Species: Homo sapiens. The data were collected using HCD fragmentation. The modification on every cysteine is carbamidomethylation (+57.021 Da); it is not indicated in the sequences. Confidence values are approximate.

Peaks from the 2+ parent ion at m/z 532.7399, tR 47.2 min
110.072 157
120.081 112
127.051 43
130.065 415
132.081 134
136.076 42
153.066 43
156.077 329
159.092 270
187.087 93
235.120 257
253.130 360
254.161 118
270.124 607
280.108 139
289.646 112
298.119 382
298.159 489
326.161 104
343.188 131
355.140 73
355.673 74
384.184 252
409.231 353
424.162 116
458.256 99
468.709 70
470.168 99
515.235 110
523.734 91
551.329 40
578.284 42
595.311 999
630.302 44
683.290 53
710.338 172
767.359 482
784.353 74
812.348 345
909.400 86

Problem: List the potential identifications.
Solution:
  [Gln->pyro-Glu]-QWGDWRPH - near certain

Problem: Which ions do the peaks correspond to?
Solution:
H immonium	110.07
y1	156.08
W immonium	159.09
y2-H2O	235.12
y2	253.13
internal RP	254.16
a2	270.12
b2-H2O	280.11
y4-NH3^2	289.65
b2	298.12
y4^2	298.16
internal WR	343.19
b3	355.14
y5^2	355.67
y6^2	384.18
y3	409.23
y7-NH3^2	468.71
b4	470.17
internal GDWR	515.24
parent-H2O^2	523.73
y4-NH3	578.28
y4	595.31
y5	710.34
y6	767.36
a6	784.35
b6	812.35
b7	909.40